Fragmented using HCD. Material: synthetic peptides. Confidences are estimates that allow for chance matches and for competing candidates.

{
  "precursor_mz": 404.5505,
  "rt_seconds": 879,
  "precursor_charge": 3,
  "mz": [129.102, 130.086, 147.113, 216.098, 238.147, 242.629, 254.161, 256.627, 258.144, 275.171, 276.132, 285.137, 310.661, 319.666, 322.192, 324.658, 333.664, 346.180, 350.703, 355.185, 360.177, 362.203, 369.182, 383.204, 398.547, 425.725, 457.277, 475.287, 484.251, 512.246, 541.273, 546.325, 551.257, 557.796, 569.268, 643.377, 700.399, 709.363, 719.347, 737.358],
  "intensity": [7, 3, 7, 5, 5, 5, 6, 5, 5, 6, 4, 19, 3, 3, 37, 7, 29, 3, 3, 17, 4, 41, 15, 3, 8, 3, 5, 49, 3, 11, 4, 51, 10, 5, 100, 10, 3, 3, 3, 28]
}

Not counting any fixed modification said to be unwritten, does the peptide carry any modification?
No, none.

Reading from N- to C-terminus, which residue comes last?
Lysine [K].

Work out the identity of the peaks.
y1 +K = 147.113, y2 +Q = 275.171, y3 +S = 362.203, y4 +L = 475.287, y4 2+ = 238.147, y5 +A = 546.325, y6 +P = 643.377, y6 2+ = 322.192, y7 +G = 700.399, y7 2+ = 350.703, y10 2+ +REE = 557.796, b2 +PR = 254.161, b3 +E = 383.204, b4 +E = 512.246, b4 2+ = 256.627, b5 +G = 569.268, b5 2+ = 285.137, b6 2+ +P = 333.664, b7 +A = 737.358, b7 2+ = 369.182, b8 2+ +L = 425.725, y1-H2O = 129.102, y1-NH3 = 130.086, y2-NH3 = 258.144, y4-H2O = 457.277, b5-H2O = 551.257, b5-H2O 2+ = 276.132, b6-H2O 2+ = 324.658, b7-H2O = 719.347, b7-H2O 2+ = 360.177, a4 = 484.251, a5 = 541.273, a7 = 709.363, precursor-H2O 3+ = 398.547, int(SQ) = 216.098

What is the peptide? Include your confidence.
PREEGPALSQK
Estimated probability: 0.99

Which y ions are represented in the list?
y1, y2, y3, y4, y5, y6, y7 and y10.

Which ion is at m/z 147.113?
At m/z 147.113: y1, corresponding to the last residue (K), charge 1+.

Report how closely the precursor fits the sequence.
The deviation from the calculated m/z of 404.5508 is -0.8 ppm.

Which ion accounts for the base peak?
The identity of the m/z 569.268 peak is b5: the first 5 residues (PREEG), charge 1+.